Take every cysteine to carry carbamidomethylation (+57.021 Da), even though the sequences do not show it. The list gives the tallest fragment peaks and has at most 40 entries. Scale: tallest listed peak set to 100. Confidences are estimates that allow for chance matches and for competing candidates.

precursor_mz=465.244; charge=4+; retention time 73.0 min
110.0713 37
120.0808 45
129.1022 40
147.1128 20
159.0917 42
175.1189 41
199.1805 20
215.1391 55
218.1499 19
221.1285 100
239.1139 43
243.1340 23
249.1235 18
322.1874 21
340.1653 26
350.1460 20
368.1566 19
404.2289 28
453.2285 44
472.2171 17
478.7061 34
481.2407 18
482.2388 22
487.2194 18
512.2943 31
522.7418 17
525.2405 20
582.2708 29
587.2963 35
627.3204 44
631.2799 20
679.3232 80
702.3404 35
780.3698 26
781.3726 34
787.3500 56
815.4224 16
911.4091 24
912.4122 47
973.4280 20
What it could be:
* AGKFPSLLTHNEN[Deamidated]MVAK 45%
* AGKFPSLLTHN[Deamidated]ENMVAK 40%
* something else 15%
These differ only in where the modification sits.
Protein match: Large ribosomal subunit protein uL1 (RPL10A, P62906)
Location: 131-147
Organism: Homo sapiens
Neutral mass: 1856.947 Da
Matched peaks for the first candidate: 147.1128 y1; 218.1499 y2; 472.2171 y8^2; 522.7418 y9^2; 453.2285 y12^3; 404.2289 b4; 129.1022 y1-18; 120.0808 b3-18^2; 110.0713 immonium H

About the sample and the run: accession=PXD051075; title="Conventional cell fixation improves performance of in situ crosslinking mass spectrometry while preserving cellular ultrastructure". The study covers Escherichia coli and Homo sapiens. Recorded for this sample: strain: A549; material: cells; treatment: no fixation; dose: 1 mM labeling reagent; time: 30 min labeling; medium: Ham's F-12K with 10% FBS. The proteins had been digested by trypsin. The spectra come from Orbitrap Eclipse, and fragmentation was by HCD.